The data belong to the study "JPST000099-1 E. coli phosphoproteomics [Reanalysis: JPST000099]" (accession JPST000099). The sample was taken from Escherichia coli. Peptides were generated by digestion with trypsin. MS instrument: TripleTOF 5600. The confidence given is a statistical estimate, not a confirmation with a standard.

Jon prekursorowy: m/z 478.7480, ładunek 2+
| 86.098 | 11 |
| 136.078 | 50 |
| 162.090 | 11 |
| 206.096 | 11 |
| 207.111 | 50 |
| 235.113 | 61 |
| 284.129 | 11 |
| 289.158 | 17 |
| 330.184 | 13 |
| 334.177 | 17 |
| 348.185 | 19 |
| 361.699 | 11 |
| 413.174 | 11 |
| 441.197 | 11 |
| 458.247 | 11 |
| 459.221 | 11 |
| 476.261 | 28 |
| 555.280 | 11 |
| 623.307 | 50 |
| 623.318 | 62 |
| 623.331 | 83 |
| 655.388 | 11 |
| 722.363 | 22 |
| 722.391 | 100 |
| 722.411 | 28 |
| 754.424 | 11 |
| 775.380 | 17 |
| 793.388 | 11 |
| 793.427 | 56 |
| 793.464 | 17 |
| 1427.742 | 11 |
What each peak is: 348.19 y4, 623.32 y6, 722.39 y7, 361.70 y7²⁺, 793.43 y8, 235.11 b2, 334.18 b3, 330.18 y4-H2O, 458.25 y5-H2O, 459.22 y5-NH3, 207.11 a2, 136.08 immonium Y
Peptide candidates:
1. YAVFQSGGK, 0.99
Calculated monoisotopic mass: 955.4763 Da
Intensity explained: 55%
From protein: Large ribosomal subunit protein bL21 (rplU, P0AG49)
Protein positions: 2-10
Species: Escherichia coli